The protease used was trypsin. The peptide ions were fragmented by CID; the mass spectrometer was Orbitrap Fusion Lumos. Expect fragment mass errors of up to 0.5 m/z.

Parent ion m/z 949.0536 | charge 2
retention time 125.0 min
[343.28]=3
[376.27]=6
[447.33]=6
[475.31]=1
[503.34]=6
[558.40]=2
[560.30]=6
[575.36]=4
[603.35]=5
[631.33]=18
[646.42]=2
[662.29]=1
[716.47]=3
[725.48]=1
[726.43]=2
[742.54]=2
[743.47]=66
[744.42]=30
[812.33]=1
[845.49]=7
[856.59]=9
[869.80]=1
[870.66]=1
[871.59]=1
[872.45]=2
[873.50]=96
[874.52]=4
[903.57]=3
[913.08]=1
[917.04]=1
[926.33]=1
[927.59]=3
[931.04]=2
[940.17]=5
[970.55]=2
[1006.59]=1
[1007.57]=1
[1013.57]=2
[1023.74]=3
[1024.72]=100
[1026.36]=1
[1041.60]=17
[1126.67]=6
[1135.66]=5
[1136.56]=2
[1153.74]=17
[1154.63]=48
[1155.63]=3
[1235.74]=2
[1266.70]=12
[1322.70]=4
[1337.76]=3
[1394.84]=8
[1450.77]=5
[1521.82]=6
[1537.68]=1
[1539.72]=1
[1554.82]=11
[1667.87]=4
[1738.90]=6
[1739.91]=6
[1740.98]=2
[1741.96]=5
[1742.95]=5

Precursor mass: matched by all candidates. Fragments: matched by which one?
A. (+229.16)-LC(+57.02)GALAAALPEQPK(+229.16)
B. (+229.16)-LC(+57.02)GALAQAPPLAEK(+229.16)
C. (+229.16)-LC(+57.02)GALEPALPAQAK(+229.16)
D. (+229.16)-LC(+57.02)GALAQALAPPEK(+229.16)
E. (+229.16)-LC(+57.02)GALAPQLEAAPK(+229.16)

Final answer: C, (+229.16)-LC(+57.02)GALEPALPAQAK(+229.16). Matches among the b and y ions: 13 for A, 12 for B, 24 for C, 12 for D and 12 for E.

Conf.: 99%
Ions assigned:
mz,ion
376.27,y(1)
447.33,y(2)
575.36,y(3)
646.42,y(4)
743.47,y(5)
856.59,y(6)
927.59,y(7)
1024.72,y(8)
1153.74,y(9)
1266.70,y(10)
1337.76,y(11)
1394.84,y(12)
1554.82,y(13)
343.28,b(1)
503.34,b(2)
560.30,b(3)
631.33,b(4)
873.50,b(6)
970.55,b(7)
1041.60,b(8)
1154.63,b(9)
1322.70,b(11)
1450.77,b(12)
1521.82,b(13)
725.48,y(5)-H2O
1135.66,y(9)-H2O
475.31,a(2)
603.35,a(4)
716.47,a(5)
845.49,a(6)
1126.67,a(9)
940.17,parent-H2O^2
874.52,b(6) 13C
1155.63,b(9) 13C